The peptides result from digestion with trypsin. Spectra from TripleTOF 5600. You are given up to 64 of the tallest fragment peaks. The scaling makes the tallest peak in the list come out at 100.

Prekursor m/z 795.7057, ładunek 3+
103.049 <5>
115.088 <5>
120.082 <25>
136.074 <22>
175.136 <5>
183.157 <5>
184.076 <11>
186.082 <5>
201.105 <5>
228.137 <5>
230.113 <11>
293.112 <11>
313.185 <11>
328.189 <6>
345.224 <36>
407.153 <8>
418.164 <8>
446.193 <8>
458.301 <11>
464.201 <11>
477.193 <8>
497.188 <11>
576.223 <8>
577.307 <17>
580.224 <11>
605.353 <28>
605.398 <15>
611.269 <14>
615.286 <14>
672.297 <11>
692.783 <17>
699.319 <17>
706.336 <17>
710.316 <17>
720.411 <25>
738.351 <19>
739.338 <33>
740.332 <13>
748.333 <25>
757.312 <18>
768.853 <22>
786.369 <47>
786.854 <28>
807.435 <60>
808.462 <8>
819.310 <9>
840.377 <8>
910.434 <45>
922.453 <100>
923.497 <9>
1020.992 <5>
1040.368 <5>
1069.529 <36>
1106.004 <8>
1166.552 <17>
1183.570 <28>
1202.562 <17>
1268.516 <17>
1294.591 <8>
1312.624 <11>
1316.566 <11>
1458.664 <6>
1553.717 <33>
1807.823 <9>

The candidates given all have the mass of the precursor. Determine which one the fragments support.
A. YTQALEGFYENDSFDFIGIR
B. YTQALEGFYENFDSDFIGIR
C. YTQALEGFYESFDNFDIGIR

B. Count the b and y ions that match: 12 for A, 14 for B and 10 for C.

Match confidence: 99%
Annotated peaks: 345.224 y3, 458.301 y4, 720.411 y6, 807.435 y7, 922.453 y8, 1069.529 y9, 1183.570 y10, 1312.624 y11, 738.351 y12^2, 840.377 y14^2, 577.307 b5, 706.336 b6, 910.434 b8, 1316.566 b11, 1166.552 y10-NH3, 1294.591 y11-H2O, 1458.664 y12-NH3, 230.113 int(TQ), 293.112 int(YE), 313.185 int(QAL), 407.153 int(YEN), 120.082 imm. F, 136.074 imm. Y